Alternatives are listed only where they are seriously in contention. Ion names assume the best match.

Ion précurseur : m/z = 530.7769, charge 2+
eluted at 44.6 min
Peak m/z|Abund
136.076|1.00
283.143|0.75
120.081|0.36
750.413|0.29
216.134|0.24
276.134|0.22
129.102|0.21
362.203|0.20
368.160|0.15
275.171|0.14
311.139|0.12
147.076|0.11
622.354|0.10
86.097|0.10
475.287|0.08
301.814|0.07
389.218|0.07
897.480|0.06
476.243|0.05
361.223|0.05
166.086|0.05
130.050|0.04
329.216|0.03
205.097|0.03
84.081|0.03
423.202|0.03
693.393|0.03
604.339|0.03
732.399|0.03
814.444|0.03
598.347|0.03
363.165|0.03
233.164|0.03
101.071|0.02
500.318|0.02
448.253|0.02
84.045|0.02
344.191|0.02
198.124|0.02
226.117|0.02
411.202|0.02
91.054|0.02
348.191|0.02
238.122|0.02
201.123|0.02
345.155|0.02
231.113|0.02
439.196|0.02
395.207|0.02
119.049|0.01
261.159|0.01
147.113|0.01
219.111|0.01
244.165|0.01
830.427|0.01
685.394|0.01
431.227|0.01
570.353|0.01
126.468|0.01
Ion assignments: y1 at 147.076, y2 at 275.171, y3 at 362.203, y4 at 475.287, y5 at 622.354, y6 at 693.393, y7 at 750.413, y8 at 897.480, b2 at 311.139, b3 at 368.160, b4 at 439.196, y1-17 at 130.050, y3-18 at 344.191, y5-18 at 604.339, y7-18 at 732.399, a2 at 283.143, a4 at 411.202, int. SK-18 at 198.124, int. IS at 201.123, int. FG at 205.097, int. SK at 216.134, int. AF at 219.111, int. FI-28 at 233.164, int. FI at 261.159, int. FGA at 276.134, int. ISK at 329.216, int. FIS at 348.191, int. GAFI at 389.218, int. FGAF at 423.202, immonium Q-17 at 84.045, immonium K-17 at 84.081, immonium L/I at 86.097, immonium Q at 101.071, immonium F at 120.081, immonium Y at 136.076
ID: YFGAFISKQ, 99%
Intensity explained: 85%; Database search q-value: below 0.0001; From protein: Phenol 2-monooxygenase (SMACR_06784, A0A8S8ZNQ0); Organism: Sordaria macrospora; Precursor neutral mass: 1059.539 Da; Order taken from the database: none

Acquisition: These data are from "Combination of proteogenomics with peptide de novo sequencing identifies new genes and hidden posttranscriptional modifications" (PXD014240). The sample material stems from Sordaria macrospora. The sample: strain: R19027 (wild type); genotype: wild type; genome: PRJNA391581; material: mycelium; time: 7 days; medium: BMM liquid medium; method: trypsin digestion, pH 8. For digestion, trypsin was used.